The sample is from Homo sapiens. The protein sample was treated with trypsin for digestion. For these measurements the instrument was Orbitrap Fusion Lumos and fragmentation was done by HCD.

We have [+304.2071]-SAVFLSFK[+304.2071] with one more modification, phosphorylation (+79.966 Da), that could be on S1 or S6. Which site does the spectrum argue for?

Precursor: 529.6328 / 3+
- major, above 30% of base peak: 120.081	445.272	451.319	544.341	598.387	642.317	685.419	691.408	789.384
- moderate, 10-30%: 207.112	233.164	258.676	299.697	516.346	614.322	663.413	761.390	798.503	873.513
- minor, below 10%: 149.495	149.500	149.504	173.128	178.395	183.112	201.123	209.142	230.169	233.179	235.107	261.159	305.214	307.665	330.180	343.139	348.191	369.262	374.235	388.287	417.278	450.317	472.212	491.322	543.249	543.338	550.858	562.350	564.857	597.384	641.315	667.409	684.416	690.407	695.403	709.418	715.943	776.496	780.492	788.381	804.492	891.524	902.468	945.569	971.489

b3 at 642.317, y3 at 685.419 and b4 at 789.384: consistent with S1, not with S6. The peptide is [+304.2071]-S[+79.9663]AVFLSFK[+304.2071], with the modification on S1.

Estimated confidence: 99%
Peak assignments: 451.319 [y1] | 598.387 [y2] | 299.697 [y2++] | 685.419 [y3] | 798.503 [y4] | 945.569 [y5] | 472.212 [b1] | 543.249 [b2] | 642.317 [b3] | 789.384 [b4] | 902.468 [b5] | 667.409 [y3-H2O] | 780.492 [y4-H2O] | 445.272 [b2-H3PO4] | 544.341 [b3-H3PO4] | 691.408 [b4-H3PO4] | 804.492 [b5-H3PO4] | 891.524 [b6-H3PO4] | 971.489 [b6-H2O] | 614.322 [a3] | 761.390 [a4] | 173.128 [int(LS-CO)] | 183.112 [int(LS-H2O)] | 201.123 [int(LS)] | 207.112 [int(SF-CO)] | 233.164 [int(FL-CO)] | 235.107 [int(SF)] | 261.159 [int(FL)] | 330.180 [int(FLS-H2O)] | 348.191 [int(FLS)] | 120.081 [imm. F] | 305.214 [intact tag]